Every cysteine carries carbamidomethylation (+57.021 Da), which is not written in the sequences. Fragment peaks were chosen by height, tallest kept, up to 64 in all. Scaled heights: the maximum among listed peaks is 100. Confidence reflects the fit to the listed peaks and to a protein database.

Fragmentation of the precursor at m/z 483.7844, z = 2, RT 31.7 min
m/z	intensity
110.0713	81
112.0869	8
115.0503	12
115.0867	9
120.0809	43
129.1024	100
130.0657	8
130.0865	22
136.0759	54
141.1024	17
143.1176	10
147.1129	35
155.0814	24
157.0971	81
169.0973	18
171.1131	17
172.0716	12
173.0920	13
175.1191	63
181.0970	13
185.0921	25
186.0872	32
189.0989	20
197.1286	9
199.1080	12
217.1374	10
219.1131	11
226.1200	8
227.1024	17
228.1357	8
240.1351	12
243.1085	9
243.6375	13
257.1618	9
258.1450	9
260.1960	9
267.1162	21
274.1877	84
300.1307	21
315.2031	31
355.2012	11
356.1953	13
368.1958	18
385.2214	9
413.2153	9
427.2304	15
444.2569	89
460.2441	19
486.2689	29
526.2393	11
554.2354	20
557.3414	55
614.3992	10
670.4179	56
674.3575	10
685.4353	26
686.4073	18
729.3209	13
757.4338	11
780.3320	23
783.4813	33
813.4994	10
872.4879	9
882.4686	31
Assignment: SPPASVLPAK
Chance of being right: 90%
Next best: none
PTMs: none
Precursor mass error: -0.3 ppm
Explained intensity: 19%
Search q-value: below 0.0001
Organism: Oryctolagus cuniculus
Observed mass: 965.554 Da
Annotation:
m/z 147.1129: y1+
m/z 315.2031: y3+
m/z 185.0921: b2+
m/z 129.1024: y1-H2O+
m/z 130.0865: y1-NH3+
m/z 157.0971: a2+

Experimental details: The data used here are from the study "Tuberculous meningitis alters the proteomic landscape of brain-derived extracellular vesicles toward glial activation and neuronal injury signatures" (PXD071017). The sample derives from Oryctolagus cuniculus. Sample conditions: material: brain-derived extracellular vesicles. The enzyme used for digestion was trypsin. Data were collected on Orbitrap Exploris 240.